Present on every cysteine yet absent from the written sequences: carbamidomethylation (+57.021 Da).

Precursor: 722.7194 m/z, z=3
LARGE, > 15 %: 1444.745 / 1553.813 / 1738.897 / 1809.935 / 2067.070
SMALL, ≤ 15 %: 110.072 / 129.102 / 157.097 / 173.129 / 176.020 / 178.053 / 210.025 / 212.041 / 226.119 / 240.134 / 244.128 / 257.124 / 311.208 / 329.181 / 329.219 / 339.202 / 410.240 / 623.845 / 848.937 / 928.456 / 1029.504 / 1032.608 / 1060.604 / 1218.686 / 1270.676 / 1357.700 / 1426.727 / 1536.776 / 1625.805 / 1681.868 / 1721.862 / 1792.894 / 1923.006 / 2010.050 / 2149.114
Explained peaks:
129.102: a2
157.097: b2
226.119: b3-H2O
244.128: b3
257.124: internal AGQ
329.181: internal GSLA
339.202: b4-H2O
410.240: b5-H2O
1536.776: y13-NH3
1553.813: y13
1681.868: y14
1721.862: y15-NH3
1738.897: y15
1792.894: y16-NH3
1809.935: y16
1923.006: y17
2010.050: y18
2067.070: y19
Assignment: VGSLAGQPLQERAQAWGERL
P(correct): 0.90
PTMs: none | Theoretical neutral mass: 2165.1341 Da | Precursor mass error: +1.0 ppm | Matched intensity: 72% | Bonds covered: 7 of 19 | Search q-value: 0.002 | Protein: Apolipoprotein E (APOE, P02649) | Position in protein: 213-232 | Neutral mass: 2165.136 Da

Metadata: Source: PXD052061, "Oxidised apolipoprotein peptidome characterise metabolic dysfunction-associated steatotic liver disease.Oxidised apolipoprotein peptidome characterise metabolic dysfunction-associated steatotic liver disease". Sample origin: Homo sapiens. The sample: material: serum. These are peptides measured without any protease digest. Data acquired on Q Exactive.